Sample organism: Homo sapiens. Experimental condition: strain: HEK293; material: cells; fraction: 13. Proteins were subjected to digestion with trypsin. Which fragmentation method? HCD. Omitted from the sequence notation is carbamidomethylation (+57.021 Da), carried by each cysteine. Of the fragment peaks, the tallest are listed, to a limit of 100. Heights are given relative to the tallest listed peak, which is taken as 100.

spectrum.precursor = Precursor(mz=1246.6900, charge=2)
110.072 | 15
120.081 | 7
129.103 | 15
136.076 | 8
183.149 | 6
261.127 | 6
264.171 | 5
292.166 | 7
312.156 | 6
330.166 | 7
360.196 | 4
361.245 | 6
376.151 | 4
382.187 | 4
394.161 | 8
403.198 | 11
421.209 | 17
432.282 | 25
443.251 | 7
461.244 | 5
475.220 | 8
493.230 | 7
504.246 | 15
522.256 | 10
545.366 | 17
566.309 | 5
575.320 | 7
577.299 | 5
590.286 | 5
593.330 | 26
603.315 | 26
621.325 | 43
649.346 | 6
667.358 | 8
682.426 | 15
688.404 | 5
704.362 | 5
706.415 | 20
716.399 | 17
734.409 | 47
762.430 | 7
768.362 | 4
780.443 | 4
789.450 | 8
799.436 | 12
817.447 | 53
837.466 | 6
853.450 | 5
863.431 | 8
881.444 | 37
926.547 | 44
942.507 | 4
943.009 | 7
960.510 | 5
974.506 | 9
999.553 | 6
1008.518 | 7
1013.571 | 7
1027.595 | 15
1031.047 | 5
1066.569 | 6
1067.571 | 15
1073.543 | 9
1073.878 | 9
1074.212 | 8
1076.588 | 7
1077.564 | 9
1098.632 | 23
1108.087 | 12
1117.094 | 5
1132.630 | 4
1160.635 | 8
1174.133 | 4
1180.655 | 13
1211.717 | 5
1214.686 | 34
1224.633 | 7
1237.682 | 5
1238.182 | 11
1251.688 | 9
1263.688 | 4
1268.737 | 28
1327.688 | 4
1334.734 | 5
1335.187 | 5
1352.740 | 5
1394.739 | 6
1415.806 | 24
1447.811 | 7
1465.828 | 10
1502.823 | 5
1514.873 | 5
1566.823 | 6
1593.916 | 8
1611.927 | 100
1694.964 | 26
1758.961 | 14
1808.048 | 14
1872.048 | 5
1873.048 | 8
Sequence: KYETVIM[Oxidation]PVFGIATPFHIATIK (confidence 0.99)
Formula: C119H186N26O30S
Theoretical neutral mass: 2491.3549 Da
Share of listed intensity explained: 81%
Protein match: FACT complex subunit SPT16 (SUPT16H, Q9Y5B9)
Taxon: Homo sapiens
Precursor neutral mass: 2491.365 Da
Stretches of unproven order: K1-Y2, P15-F16, I21-K22
Assigned peaks:
  110.072 Imm-H
  120.081 Imm-F
  129.103 y1-H2O
  136.076 Imm-Y
  261.127 int. IM[Oxidation]
  264.171 a2
  292.166 b2
  312.156 int. ETV-H2O
  330.166 int. ETV
  360.196 int. VIM[Oxidation]
  361.245 y3
  376.151 int. YET-H2O
  382.187 int. PFH
  394.161 int. YET
  403.198 b3-H2O
  421.209 b3
  432.282 y4
  443.251 int. ETVI
  461.244 int. TVIM[Oxidation]
  493.230 int. YETV
  504.246 b4-H2O
  522.256 b4
  545.366 y5
  566.309 int. PFHIA
  593.330 a5
  603.315 b5-H2O
  621.325 b5
  667.358 int. PFHIAT
  682.426 y6
  706.415 a6
  716.399 b6-H2O
  734.409 b6
  817.447 b7-CH4SO
  853.450 a7
  863.431 b7-H2O
  881.444 b7
  926.547 y8
  974.506 b17^2+
  1013.571 b9-CH4SO
  1027.595 y9
  1031.047 b18^2+
  1066.569 b19^2+
  1077.564 b9
  1098.632 y10
  1108.087 b20-H2O^2+
  1117.094 b20^2+
  1160.635 b10-CH4SO
  1174.133 y21-NH3^2+
  1211.717 y11
  1214.686 prec-CH4SO^2+
  1224.633 b10
  1237.682 prec-H2O^2+
  1238.182 prec-NH3^2+
  1268.737 y12
  1394.739 b12
  1415.806 y13
  1502.823 b14-CH4SO
  1514.873 y14
  1566.823 b14
  1593.916 y15-H2O
  1611.927 y15
  1694.964 y16-CH4SO
  1758.961 y16
  1808.048 y17-CH4SO
  1872.048 y17
  1873.048 y17 isotope